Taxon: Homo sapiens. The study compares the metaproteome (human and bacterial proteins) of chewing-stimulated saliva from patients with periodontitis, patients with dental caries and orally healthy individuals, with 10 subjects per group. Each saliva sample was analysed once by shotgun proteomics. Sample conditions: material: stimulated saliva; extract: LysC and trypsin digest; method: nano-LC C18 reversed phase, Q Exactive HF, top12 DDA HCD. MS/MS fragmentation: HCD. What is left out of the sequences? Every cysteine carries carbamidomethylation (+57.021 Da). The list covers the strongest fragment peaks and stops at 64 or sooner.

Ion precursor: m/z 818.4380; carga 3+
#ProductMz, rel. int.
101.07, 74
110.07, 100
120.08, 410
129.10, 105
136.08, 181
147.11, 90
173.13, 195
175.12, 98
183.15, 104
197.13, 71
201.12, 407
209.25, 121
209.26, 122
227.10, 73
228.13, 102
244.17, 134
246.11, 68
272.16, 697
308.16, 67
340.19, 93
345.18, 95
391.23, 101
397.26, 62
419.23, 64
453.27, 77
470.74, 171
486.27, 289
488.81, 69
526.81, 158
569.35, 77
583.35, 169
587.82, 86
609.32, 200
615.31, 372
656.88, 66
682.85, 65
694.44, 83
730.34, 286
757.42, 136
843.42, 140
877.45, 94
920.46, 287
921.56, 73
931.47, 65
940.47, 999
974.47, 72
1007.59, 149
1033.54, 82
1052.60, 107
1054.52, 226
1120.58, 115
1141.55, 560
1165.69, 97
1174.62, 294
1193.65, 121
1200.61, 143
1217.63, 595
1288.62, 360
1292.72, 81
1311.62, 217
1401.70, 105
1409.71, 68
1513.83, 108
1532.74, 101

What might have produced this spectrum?
VRKPVNVQMLFSNPLDEPVRD (0.99)

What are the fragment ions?
y_8 at 940.47; y_10 at 1141.55; imm F at 120.08; y_5 at 615.31; y_11 at 1288.62; y_4 at 486.27; y_6 at 730.34; y_9 at 1054.52; y_8^2 at 470.74; b_10^2 at 583.35; b_9^2 at 526.81; y_7 at 843.42; b_13^2 at 757.42; b_13 at 1513.83; b_9 at 1052.60; y_12 at 1401.70; int(VQ) at 228.13; y_13 at 1532.74; b_10 at 1165.69; b_6 at 694.44; imm Q at 101.07; b_8 at 921.56; int(EP) at 227.10; int(PV) at 197.13; y_5^2 at 308.16; b_11^2 at 656.88; b_7^2 at 397.26

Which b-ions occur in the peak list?
b6, b7, b8, b9, b10, b11 and b13.

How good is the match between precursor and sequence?
The m/z should be 818.4372 in theory, so the error is +1.0 ppm.